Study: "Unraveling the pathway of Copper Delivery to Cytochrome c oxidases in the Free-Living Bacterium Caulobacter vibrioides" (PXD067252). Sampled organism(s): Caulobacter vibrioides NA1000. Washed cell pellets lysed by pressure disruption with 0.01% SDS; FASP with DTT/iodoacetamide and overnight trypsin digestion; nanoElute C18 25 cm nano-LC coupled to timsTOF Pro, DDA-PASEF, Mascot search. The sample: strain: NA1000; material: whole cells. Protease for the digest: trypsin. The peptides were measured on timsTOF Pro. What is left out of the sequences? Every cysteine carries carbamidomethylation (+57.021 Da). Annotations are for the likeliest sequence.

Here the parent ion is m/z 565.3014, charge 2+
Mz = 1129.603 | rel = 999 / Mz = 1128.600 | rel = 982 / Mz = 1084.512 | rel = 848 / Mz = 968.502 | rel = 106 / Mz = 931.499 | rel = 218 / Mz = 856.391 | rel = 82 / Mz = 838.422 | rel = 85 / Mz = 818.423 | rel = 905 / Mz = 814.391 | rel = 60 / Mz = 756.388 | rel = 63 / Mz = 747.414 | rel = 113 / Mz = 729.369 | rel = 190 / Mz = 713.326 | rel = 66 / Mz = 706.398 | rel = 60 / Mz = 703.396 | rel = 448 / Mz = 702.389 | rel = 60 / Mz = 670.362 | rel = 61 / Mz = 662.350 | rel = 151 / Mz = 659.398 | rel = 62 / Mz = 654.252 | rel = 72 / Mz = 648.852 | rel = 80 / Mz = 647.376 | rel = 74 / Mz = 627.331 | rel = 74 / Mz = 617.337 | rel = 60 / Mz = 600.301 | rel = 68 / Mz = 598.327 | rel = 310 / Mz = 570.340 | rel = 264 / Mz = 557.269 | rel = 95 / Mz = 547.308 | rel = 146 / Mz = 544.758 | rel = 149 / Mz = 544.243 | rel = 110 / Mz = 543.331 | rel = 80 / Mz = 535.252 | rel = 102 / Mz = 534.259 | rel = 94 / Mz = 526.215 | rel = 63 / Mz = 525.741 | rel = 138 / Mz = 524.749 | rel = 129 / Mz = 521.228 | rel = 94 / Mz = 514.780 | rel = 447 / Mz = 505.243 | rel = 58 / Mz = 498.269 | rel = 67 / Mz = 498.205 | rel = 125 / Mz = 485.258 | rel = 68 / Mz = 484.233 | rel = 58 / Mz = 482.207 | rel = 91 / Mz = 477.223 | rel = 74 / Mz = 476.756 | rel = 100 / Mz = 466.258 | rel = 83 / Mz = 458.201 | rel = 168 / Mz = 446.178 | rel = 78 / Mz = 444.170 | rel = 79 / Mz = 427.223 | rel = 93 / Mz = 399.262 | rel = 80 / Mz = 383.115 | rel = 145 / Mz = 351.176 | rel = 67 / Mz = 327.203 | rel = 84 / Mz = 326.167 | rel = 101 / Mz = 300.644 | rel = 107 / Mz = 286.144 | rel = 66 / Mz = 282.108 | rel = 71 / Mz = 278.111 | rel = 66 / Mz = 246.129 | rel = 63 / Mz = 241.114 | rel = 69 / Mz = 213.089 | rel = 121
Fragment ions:
547.308 → y5
703.396 → y7 +GV
818.423 → y8 +N[+0.9840]
931.499 → y9 +L
466.258 → y9++
514.780 → y10++ +P
427.223 → b4
484.233 → b5 +G
1129.603 → p
286.144 → internal LN[+0.9840]G
327.203 → internal GVLG
Candidate: TPLN[+0.9840]GVLGMAR
Match confidence: very likely, 90%
Modified residues: deamidation on N4
Chemical formula: C48H84N14O15S
Calculated monoisotopic mass: 1128.5961 Da
Precursor mass error: -7.0 ppm
Matched intensity: 34%
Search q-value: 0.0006
From protein: histidine kinase (shkA, A0A0H3C5A3)
Observed mass: 1128.588 Da